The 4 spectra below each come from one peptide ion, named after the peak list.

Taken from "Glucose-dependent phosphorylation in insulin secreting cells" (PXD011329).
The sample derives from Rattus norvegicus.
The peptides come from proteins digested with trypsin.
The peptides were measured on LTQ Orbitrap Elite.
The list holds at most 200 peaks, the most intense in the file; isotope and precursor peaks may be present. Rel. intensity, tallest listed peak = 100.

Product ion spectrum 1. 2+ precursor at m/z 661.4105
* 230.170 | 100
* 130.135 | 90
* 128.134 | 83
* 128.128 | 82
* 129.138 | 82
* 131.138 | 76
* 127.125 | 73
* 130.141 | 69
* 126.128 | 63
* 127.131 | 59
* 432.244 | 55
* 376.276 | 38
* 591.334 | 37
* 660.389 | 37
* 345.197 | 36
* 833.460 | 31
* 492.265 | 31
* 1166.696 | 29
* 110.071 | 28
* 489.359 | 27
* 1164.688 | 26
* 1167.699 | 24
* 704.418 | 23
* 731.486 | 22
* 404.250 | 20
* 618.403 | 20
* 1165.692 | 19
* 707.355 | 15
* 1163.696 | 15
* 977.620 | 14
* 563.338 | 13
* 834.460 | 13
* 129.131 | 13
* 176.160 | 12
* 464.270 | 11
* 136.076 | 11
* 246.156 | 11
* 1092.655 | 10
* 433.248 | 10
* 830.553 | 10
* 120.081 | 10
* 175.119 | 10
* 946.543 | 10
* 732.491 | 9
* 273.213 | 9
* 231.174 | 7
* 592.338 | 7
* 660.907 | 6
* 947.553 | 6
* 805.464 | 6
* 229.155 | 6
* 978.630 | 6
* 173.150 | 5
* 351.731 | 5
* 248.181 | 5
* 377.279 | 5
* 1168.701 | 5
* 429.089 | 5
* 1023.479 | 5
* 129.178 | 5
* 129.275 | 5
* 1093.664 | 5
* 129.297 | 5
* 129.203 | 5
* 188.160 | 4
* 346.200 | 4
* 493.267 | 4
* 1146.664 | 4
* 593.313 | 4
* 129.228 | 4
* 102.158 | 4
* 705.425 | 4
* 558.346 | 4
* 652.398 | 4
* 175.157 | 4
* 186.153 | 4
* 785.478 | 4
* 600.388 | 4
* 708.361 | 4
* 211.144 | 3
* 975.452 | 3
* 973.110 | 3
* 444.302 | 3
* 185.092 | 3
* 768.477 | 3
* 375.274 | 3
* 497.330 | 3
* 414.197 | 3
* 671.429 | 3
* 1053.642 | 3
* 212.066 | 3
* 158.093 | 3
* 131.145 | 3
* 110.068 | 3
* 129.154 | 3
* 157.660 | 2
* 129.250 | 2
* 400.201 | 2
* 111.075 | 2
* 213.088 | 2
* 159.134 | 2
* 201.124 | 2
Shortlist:
* [+229.1629]-DFVLELK[+229.1629], probability 0.99
Calculated mass: 1320.8059 Da
Backbone bonds with an ion: 6 of 6
Assignments: 120.081 [imm F]; 126.128 [reporter ion]; 127.125 [reporter ion]; 127.131 [reporter ion]; 128.128 [reporter ion]; 128.134 [reporter ion]; 129.131 [reporter ion]; 129.138 [reporter ion]; 130.135 [reporter ion]; 130.141 [reporter ion]; 131.138 [reporter ion]; 131.145 [reporter ion]; 230.170 [whole tag]; 231.174 [whole tag 13C]; 345.197 [b1]; 346.200 [b1 13C]; 376.276 [y1]; 377.279 [y1 13C]; 464.270 [a2]; 489.359 [y2]; 492.265 [b2]; 493.267 [b2 13C]; 563.338 [a3]; 591.334 [b3]; 592.338 [b3 13C]; 600.388 [y3-H2O]; 618.403 [y3]; 652.398 [precursor-H2O++]; 704.418 [b4]; 705.425 [b4 13C]; 731.486 [y4]; 732.491 [y4 13C]; 805.464 [a5]; 830.553 [y5]; 833.460 [b5]; 834.460 [b5 13C]; 946.543 [b6]; 947.553 [b6 13C]; 977.620 [y6]; 978.630 [y6 13C]

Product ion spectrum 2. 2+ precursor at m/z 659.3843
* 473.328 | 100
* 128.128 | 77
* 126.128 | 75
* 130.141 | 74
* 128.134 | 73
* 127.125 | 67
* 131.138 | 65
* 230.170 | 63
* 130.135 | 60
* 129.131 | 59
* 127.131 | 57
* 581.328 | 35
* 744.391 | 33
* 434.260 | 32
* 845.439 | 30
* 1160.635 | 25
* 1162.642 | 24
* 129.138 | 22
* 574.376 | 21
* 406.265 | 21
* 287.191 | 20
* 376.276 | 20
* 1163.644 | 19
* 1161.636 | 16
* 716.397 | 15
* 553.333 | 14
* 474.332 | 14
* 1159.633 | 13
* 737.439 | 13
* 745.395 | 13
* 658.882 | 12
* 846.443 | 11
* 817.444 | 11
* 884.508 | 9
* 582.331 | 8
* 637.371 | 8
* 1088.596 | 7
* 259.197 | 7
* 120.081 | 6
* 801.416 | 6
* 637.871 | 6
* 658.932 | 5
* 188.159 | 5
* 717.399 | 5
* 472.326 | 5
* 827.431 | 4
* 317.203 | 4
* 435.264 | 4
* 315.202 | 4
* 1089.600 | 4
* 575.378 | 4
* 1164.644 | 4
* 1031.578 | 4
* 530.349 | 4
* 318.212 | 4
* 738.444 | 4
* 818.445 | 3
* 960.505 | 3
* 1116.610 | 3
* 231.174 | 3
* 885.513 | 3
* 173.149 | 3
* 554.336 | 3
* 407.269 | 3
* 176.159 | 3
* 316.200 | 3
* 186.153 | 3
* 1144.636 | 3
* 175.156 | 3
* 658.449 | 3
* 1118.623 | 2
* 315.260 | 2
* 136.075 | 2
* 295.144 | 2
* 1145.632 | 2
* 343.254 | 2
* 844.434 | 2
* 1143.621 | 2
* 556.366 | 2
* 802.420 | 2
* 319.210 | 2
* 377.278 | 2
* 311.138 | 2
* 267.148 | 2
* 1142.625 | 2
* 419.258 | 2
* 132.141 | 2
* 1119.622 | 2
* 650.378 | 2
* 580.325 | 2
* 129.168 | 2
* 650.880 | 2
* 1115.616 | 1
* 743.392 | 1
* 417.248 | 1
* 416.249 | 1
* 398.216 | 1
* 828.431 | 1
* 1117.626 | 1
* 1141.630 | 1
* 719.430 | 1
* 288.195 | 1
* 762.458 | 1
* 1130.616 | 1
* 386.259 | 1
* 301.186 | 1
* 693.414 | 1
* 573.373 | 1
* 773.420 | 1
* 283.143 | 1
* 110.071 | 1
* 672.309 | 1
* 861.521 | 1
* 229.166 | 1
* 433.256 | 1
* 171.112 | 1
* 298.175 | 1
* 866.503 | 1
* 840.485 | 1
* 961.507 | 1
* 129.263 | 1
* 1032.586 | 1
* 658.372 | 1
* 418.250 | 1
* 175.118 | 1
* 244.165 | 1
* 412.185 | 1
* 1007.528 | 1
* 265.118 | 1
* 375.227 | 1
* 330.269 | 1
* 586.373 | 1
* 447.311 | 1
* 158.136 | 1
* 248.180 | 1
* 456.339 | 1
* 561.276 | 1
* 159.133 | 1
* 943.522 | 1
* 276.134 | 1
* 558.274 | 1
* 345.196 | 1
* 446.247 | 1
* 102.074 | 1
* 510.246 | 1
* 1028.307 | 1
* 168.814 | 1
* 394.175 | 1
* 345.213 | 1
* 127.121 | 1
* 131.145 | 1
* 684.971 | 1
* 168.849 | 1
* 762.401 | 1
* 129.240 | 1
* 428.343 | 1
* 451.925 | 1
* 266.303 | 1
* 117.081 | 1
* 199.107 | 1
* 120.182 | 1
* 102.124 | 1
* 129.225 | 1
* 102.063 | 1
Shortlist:
* [+229.1629]-GFFYTPK[+229.1629], probability 0.99
Calculated mass: 1316.7535 Da
Backbone bonds with an ion: 6 of 6
Assignments: 120.081 [imm F]; 126.128 [reporter ion]; 127.121 [reporter ion]; 127.125 [reporter ion]; 127.131 [reporter ion]; 128.128 [reporter ion]; 128.134 [reporter ion]; 129.131 [reporter ion]; 129.138 [reporter ion]; 130.135 [reporter ion]; 130.141 [reporter ion]; 131.138 [reporter ion]; 131.145 [reporter ion]; 132.141 [reporter ion 13C]; 136.075 [imm Y]; 171.112 [internal TP-CO]; 199.107 [internal TP]; 230.170 [whole tag]; 231.174 [whole tag 13C]; 259.197 [a1]; 265.118 [internal YT]; 267.148 [internal FF-CO]; 283.143 [internal FY-CO]; 287.191 [b1]; 288.195 [b1 13C]; 295.144 [internal FF]; 311.138 [internal FY]; 376.276 [y1]; 377.278 [y1 13C]; 394.175 [internal FYT-H2O]; 406.265 [a2]; 407.269 [a2 13C]; 412.185 [internal FYT]; 416.249 [b2-H2O]; 434.260 [b2]; 435.264 [b2 13C]; 473.328 [y2]; 474.332 [y2 13C]; 553.333 [a3]; 554.336 [a3 13C]; 556.366 [y3-H2O]; 574.376 [y3]; 575.378 [y3 13C]; 581.328 [b3]; 582.331 [b3 13C]; 650.378 [precursor-H2O++]; 650.880 [precursor-H2O++ 13C]; 716.397 [a4]; 717.399 [a4 13C]; 719.430 [y4-H2O]; 737.439 [y4]; 738.444 [y4 13C]; 744.391 [b4]; 745.395 [b4 13C]; 817.444 [a5]; 818.445 [a5 13C]; 827.431 [b5-H2O]; 828.431 [b5-H2O 13C]; 845.439 [b5]; 846.443 [b5 13C]; 866.503 [y5-H2O]; 884.508 [y5]; 885.513 [y5 13C]; 1031.578 [y6]; 1032.586 [y6 13C]

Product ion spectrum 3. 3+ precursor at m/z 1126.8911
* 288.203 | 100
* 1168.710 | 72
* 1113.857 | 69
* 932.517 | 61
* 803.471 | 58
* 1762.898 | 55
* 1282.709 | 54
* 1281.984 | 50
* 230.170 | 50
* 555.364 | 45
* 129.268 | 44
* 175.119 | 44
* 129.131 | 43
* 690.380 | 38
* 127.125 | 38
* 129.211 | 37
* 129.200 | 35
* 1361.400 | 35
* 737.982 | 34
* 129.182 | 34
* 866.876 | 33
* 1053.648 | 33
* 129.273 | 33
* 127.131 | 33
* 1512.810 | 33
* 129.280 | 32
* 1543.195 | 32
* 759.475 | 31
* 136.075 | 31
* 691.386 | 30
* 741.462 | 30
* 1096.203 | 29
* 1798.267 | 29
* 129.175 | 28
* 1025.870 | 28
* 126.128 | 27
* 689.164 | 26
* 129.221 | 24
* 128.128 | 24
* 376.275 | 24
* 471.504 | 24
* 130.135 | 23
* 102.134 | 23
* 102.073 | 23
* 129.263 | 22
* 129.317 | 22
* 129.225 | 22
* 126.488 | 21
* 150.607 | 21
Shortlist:
* [+229.1629]-NQAFIEMSTEEAANTMVNYYTSVAPVLR, probability 0.90
Calculated mass: 3377.6475 Da
Backbone bonds with an ion: 9 of 27
Assignments: 126.128 [reporter ion]; 127.125 [reporter ion]; 127.131 [reporter ion]; 128.128 [reporter ion]; 129.131 [reporter ion]; 130.135 [reporter ion]; 136.075 [imm Y]; 175.119 [y1]; 230.170 [whole tag]; 288.203 [y2]; 555.364 [y5]; 690.380 [b4]; 691.386 [b4 13C]; 741.462 [y7]; 803.471 [b5]; 932.517 [b6]; 1282.709 [y11]; 1512.810 [y13]

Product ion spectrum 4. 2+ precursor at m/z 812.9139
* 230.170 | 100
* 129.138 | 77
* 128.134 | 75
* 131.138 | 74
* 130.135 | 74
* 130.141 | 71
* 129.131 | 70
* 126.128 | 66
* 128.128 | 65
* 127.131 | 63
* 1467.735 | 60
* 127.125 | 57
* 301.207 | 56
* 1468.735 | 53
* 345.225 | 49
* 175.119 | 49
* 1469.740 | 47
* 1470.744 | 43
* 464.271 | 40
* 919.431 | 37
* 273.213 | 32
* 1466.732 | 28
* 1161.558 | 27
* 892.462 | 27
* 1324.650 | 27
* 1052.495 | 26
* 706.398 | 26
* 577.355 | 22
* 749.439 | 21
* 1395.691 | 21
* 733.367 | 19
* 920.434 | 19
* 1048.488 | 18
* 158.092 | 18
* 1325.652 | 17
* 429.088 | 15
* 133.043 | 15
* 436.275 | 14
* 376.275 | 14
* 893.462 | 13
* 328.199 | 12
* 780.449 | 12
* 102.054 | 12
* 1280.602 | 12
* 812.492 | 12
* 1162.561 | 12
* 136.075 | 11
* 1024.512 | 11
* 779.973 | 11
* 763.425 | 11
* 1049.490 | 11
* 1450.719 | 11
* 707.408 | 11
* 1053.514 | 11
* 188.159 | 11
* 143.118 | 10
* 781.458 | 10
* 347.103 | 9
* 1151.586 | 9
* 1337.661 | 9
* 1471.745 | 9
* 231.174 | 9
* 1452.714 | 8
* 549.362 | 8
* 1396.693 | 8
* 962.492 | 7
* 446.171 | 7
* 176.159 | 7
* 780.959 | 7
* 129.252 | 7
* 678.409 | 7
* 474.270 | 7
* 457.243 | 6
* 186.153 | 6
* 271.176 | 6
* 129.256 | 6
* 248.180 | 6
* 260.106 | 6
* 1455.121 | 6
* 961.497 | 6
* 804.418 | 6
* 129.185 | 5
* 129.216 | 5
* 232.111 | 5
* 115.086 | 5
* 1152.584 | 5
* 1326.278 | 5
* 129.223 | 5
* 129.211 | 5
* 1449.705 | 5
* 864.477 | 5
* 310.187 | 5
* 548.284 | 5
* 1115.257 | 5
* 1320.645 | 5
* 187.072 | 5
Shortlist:
* [+229.1629]-AYLEGEC[+57.0215]VEGLR, probability 0.99
Calculated mass: 1623.8129 Da
Backbone bonds with an ion: 10 of 11
Assignments: 102.054 [imm E]; 126.128 [reporter ion]; 127.125 [reporter ion]; 127.131 [reporter ion]; 128.128 [reporter ion]; 128.134 [reporter ion]; 129.131 [reporter ion]; 129.138 [reporter ion]; 130.135 [reporter ion]; 130.141 [reporter ion]; 131.138 [reporter ion]; 133.043 [imm C(cam)]; 136.075 [imm Y]; 158.092 [y1-NH3]; 175.119 [y1]; 187.072 [internal EG]; 230.170 [whole tag]; 231.174 [whole tag 13C]; 232.111 [internal C[+57.0215]V-CO]; 260.106 [internal C[+57.0215]V]; 271.176 [y2-NH3]; 273.213 [a1]; 301.207 [b1]; 328.199 [y3-NH3]; 345.225 [y3]; 347.103 [internal GEC[+57.0215]]; 436.275 [a2]; 446.171 [internal GEC[+57.0215]V]; 457.243 [y4-NH3]; 464.271 [b2]; 474.270 [y4]; 549.362 [a3]; 577.355 [b3]; 706.398 [b4]; 707.408 [b4 13C]; 733.367 [y6]; 763.425 [b5]; 892.462 [b6]; 893.462 [b6 13C]; 919.431 [y8]; 920.434 [y8 13C]; 1052.495 [b7]; 1161.558 [y10]; 1162.561 [y10 13C]; 1280.602 [b9]; 1450.719 [b11]